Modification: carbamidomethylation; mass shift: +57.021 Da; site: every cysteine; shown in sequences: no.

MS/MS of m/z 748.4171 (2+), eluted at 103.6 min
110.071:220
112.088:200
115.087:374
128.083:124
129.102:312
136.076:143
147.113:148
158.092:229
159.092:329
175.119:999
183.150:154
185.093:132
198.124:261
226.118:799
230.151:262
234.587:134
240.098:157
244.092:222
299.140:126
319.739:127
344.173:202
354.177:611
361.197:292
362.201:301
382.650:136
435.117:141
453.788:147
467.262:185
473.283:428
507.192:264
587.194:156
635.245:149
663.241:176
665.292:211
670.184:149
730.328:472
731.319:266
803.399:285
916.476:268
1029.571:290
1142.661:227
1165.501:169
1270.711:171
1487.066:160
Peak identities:
175.119 y1+
473.283 y4+
803.399 y8+
916.476 y9+
1029.571 y10+
1142.661 y11+
1270.711 y12+
226.118 b2+
354.177 b3+
467.262 b4+
158.092 y1-NH3+
198.124 a2+
244.092 DQ internal
112.088 imm R-NH3
Potential peptides:
- PQQLLLASGDQAVR | 99%
Mods: none
Molecular formula: C64H110N20O21
Calculated mass: 1494.8154 Da
Precursor error: +2.8 ppm
Explained intensity: 46%
Cleavages seen: 7 of 13
Observed mass: 1494.820 Da
Termini: one end was not made by the enzyme
Order not fixed by the main ion series: P1-Q2, A7-D10, Q11-V13

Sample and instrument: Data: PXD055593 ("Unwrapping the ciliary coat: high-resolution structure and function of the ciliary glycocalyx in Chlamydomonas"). Biological source: Chlamydomonas reinhardtii. The sample: strain: M32; genotype: wild type; material: isolated cilia. Digestion: trypsin. Instrument and fragmentation method: Q Exactive HF, HCD.